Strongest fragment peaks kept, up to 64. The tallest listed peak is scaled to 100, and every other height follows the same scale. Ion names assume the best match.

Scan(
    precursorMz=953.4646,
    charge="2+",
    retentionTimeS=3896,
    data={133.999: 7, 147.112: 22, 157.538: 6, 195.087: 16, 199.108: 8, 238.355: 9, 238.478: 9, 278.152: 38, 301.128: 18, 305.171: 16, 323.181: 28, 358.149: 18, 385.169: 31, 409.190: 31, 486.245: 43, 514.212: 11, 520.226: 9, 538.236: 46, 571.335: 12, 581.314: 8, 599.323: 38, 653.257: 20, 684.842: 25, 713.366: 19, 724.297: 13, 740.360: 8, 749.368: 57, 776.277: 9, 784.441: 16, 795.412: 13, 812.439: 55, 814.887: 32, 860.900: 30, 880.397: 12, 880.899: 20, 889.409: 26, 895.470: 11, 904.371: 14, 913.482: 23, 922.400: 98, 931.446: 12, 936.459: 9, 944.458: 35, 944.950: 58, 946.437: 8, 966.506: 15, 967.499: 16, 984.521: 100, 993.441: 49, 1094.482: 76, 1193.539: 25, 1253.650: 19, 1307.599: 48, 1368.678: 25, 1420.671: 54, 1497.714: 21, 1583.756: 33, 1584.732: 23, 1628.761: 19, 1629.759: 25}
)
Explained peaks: y1 +K (147.112); y2 +M (278.152); y3 +M (409.190); y4 +E (538.236); y5 +D (653.257); y6 +A (724.297); y8 +PT (922.400); y9 +A (993.441); y10 +T (1094.482); y11 +V (1193.539); y12 +N (1307.599); y13 +L (1420.671); y14 +Y (1583.756); y15^2+ +H (860.900); y16^2+ +G (889.409); b3 +KGH (323.181); b4 +Y (486.245); b5 +L (599.323); b6 +N (713.366); b7 +V (812.439); b8 +T (913.482); b9 +A (984.521); b12 +PTA (1253.650); b13 +D (1368.678); b13^2+ (684.842); b14 +E (1497.714); b14^2+ (749.368); b15 +M (1628.761); b15^2+ (814.887); b16^2+ +M (880.397); y4-H2O (520.226); y8-H2O (904.371); y16-NH3^2+ (880.899); b3-H2O (305.171); b5-H2O (581.314); b7-NH3 (795.412); b8-H2O (895.470); b9-H2O (966.506); b9-NH3 (967.499); b14-H2O^2+ (740.360); a5 (571.335); a7 (784.441); precursor-H2O^2+ (944.458); precursor-NH3^2+ (944.950); int GH (195.087); int PT (199.108); int HY (301.128); int GHY (358.149); int PTAD (385.169); int PTADE (514.212); b15 isotope (1629.759)
Best match: KGHYLNVTAPTADEMMK
Confidence: secure
Modifications: none; Chemical formula: C82H132N22O26S2; Calculated monoisotopic mass: 1904.9125 Da; Error: +1.1 ppm; Matched intensity: 94%; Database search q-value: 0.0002; Protein: Form I ribulose bisphosphate carboxylase large subunit (JAZ07_16005, A0A9E4N5G2); Measured neutral mass: 1904.915 Da; Residues the ladder does not order: P10-T11

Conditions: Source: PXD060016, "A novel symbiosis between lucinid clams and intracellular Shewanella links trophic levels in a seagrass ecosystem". Conditions of this sample: organism: Loripes orbiculatus with symbionts (Candidatus Thiodiazotropha taylori, Shewanella sp.); material: gill tissue; setting: intertidal seagrass sediment. The enzyme used for digestion was trypsin. The spectra come from Q Exactive HF, and fragmentation was by HCD.